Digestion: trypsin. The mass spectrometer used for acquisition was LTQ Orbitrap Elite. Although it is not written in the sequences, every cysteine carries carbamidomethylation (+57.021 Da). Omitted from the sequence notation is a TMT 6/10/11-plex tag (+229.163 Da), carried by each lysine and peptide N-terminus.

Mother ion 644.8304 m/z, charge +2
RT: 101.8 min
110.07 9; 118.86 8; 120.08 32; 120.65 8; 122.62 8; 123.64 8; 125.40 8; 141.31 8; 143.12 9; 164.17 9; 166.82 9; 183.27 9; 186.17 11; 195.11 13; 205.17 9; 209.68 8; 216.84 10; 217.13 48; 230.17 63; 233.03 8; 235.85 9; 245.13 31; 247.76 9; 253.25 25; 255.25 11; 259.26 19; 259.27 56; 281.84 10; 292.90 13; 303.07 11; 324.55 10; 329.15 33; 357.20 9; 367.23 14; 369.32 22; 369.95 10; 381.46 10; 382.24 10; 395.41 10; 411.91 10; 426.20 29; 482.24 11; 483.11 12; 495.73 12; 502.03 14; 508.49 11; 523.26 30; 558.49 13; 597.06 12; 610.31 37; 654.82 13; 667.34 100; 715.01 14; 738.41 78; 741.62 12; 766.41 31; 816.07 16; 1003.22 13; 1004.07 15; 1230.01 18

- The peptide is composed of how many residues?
  It has 10 residues.

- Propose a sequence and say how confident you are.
  #1 HGADGVPPFY | confident, 99%

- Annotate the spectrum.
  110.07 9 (imm. H); 118.86 8 (?); 120.08 32 (imm. F); 120.65 8 (?); 122.62 8 (?); 123.64 8 (?); 125.40 8 (?); 141.31 8 (?); 143.12 9 (?); 164.17 9 (?); 166.82 9 (?); 183.27 9 (?); 186.17 11 (?); 195.11 13 (?); 205.17 9 (?); 209.68 8 (?); 216.84 10 (?); 217.13 48 (?); 230.17 63 (tag ion); 233.03 8 (?); 235.85 9 (?); 245.13 31 (?); 247.76 9 (?); 253.25 25 (?); 255.25 11 (?); 259.26 19 (?); 259.27 56 (?); 281.84 10 (?); 292.90 13 (?); 303.07 11 (?); 324.55 10 (?); 329.15 33 (y2); 357.20 9 (?); 367.23 14 (b1); 369.32 22 (?); 369.95 10 (?); 381.46 10 (?); 382.24 10 (?); 395.41 10 (?); 411.91 10 (?); 426.20 29 (y3); 482.24 11 (?); 483.11 12 (?); 495.73 12 (?); 502.03 14 (?); 508.49 11 (?); 523.26 30 (y4); 558.49 13 (?); 597.06 12 (?); 610.31 37 (b4); 654.82 13 (?); 667.34 100 (b5); 715.01 14 (?); 738.41 78 (a6); 741.62 12 (?); 766.41 31 (b6); 816.07 16 (?); 1003.22 13 (?); 1004.07 15 (?); 1230.01 18 (?)